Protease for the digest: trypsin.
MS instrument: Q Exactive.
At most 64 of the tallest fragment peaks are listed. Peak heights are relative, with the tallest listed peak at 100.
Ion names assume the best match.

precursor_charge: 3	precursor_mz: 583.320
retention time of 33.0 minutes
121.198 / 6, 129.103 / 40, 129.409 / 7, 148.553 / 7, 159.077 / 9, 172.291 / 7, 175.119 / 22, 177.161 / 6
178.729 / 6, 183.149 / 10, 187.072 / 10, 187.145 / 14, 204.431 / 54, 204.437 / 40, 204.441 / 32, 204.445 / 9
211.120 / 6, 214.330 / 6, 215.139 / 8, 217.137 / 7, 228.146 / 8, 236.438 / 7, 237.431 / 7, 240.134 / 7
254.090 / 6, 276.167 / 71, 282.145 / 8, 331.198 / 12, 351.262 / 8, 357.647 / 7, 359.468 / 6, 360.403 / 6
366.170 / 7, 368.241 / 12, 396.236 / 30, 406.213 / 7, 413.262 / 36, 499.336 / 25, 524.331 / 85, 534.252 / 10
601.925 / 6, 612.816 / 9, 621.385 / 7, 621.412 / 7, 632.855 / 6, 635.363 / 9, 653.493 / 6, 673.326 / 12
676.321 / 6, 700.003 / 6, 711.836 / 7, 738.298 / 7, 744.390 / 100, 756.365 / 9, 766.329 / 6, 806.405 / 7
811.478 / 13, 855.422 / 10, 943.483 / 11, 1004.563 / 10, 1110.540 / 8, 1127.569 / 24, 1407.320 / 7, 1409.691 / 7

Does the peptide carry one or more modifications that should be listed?
None.

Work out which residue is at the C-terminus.
R (arginine).

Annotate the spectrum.
int(SA) at 159.077, y1 at 175.119, b2-NH3 at 211.120, b2 at 228.146, int(APA) at 240.134, y2 at 276.167, int(PPS) at 282.145, a4 at 368.241, b4 at 396.236, b5 at 524.331, y4 at 534.252, y11++ at 612.816, b6 at 621.385, y6 at 744.390, y7-NH3 at 855.422, y8 at 943.483, b10 at 1004.563, y10-NH3 at 1110.540, y10 at 1127.569

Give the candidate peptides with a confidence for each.
RAPAKPPSAQPLEETR
Est. probability: 99%
Other contenders: nothing close

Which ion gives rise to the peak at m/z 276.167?
The m/z 276.167 peak is y2, meaning the last 2 residues (TR), charge 1+.

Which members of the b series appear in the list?
b2, b4, b5, b6 and b10.

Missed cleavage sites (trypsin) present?
The missed-cleavage count is 1, with no cut after R1.